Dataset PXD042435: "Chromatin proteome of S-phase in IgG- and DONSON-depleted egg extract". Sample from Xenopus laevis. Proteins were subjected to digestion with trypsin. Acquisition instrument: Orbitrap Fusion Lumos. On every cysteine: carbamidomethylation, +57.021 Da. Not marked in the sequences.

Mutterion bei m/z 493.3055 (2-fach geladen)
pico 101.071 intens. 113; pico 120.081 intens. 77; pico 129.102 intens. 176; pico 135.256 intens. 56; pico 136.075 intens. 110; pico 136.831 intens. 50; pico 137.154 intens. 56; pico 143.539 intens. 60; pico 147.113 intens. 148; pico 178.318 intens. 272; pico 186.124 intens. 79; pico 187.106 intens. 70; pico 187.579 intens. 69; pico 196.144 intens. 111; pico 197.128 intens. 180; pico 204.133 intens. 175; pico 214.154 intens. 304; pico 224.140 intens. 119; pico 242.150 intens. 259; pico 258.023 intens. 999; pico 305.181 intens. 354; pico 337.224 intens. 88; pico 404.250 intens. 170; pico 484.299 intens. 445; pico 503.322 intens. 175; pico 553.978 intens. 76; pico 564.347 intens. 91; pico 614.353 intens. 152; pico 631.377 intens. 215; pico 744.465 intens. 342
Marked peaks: parent-H2O++ = 484.299 | y3 = 305.181 | y7 = 744.465 | a2 = 214.154 | b2 = 242.150 | y6 = 631.377 | y1-H2O = 129.102 | y5 = 503.322 | y2 = 204.133 | y4 = 404.250 | y6-NH3 = 614.353 | y1 = 147.113 | b2-H2O = 224.140 | a1 = 101.071 | b5-H2O = 564.347 | b3-H2O = 337.224 | y2-H2O = 186.124 | y2-NH3 = 187.106
Candidates:
#1 QLLQVVTGK	0.99
Calculated monoisotopic mass: 984.5968 Da
Mass error: -0.3 ppm
Share of listed intensity explained: 62%
Bond coverage: 7 of 8
Order not shown by the fragments: Q1-L2